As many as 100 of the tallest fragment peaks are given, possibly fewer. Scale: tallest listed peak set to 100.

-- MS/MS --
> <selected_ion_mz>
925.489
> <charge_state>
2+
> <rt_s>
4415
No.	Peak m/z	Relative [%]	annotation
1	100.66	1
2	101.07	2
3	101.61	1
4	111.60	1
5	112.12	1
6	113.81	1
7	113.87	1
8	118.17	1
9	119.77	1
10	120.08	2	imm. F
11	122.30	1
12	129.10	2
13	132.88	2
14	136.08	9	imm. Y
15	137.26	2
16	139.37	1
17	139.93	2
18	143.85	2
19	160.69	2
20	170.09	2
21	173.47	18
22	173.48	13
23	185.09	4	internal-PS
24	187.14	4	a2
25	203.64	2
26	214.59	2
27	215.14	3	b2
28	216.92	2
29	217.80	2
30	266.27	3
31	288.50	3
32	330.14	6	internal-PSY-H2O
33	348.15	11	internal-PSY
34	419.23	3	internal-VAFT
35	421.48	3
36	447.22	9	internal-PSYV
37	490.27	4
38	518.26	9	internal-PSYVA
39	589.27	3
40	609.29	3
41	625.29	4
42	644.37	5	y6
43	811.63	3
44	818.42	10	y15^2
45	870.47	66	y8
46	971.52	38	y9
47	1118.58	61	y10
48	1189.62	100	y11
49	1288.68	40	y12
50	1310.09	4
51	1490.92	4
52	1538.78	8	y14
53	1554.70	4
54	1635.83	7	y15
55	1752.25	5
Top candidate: ITPSYVAFTPEGERLIG
Match probability: 99%
Alternatives: nothing close
Modified residues: none
Formula: C85H132N20O26
Order taken from the database: I1-T2, S4-Y5, P10-E11, G12-G17

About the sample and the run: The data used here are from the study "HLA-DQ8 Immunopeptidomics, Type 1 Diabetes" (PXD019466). The sample was taken from Homo sapiens. Sample conditions: material: B lymphoblastoid cells (EBV-transformed), HLA-DQ8 immunopurified peptides; extract: anti-HLA-DQ immunoaffinity, acid elution. Digestion enzyme: none used. Note that the instrument was Orbitrap Fusion.